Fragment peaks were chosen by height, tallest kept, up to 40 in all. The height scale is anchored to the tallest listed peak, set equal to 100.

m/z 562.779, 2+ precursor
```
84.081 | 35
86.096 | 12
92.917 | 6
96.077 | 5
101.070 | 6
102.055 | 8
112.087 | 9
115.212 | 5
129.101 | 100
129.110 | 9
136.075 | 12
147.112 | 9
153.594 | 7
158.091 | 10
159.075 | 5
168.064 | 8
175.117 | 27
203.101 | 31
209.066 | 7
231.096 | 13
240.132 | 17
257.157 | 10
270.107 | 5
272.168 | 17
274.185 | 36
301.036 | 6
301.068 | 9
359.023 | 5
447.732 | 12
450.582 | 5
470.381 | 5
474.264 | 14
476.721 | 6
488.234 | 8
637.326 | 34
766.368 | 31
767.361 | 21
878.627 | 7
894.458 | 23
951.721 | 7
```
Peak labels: 274.185: y2; 84.081: imm(K-NH3); 637.326: y5; 766.368: y6; 203.101: a2; 175.117: y1; 894.458: y7; 474.264: y4; 231.096: b2; 136.075: imm(Y); 447.732: y7++; 257.157: y2-NH3; 158.091: y1-NH3; 112.087: imm(R-NH3); 102.055: imm(E); 488.234: b4
Peptide: TEKEYAEVR [99%]
Modifications: none
Molecular formula: C48H77N13O18
Calculated monoisotopic mass: 1123.5510 Da
Backbone bonds with an ion: 6 of 8
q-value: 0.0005
Organism: Nitrospira moscoviensis
Observed mass: 1123.543 Da

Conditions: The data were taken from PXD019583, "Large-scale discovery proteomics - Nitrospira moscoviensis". The biological material was derived from Nitrospira moscoviensis. Conditions of this sample: run type: fraction series; strain: M-1; genome: NZ_CP011801.1; material: cells; medium: NOB mineral salts medium with nitrite; setting: membrane bioreactor, steady state; extract: soluble protein fraction, high pH reversed-phase fractionated; fraction: high pH fraction 1. Protein digestion was performed with trypsin. MS/MS acquired on Q Exactive.